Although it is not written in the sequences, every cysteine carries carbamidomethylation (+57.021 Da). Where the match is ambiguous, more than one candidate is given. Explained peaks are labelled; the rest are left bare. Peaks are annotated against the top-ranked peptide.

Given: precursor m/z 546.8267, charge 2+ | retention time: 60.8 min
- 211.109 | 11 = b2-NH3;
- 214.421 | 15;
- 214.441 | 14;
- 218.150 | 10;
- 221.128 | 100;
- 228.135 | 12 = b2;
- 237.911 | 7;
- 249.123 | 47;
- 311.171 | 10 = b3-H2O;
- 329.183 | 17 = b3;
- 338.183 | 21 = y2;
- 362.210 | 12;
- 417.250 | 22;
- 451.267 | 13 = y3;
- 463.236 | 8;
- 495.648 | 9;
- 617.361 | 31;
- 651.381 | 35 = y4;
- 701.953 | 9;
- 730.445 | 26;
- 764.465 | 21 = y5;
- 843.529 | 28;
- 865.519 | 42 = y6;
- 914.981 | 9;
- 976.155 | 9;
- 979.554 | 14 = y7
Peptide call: LNTLK[+72.0211]LYR
Est. probability: 75%
Neutral mass: 1091.639 Da

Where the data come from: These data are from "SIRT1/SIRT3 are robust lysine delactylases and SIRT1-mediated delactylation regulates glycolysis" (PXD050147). Species: Homo sapiens. Experimental condition: strain: HepG2; material: cells; health: hepatoblastoma; genotype: SIRT1 knockout; extract: lysine lactylation peptide enrichment (pan anti-Kla). Peptides were produced with trypsin as the protease. The mass spectrometer used was Q Exactive HF, with HCD as the fragmentation method.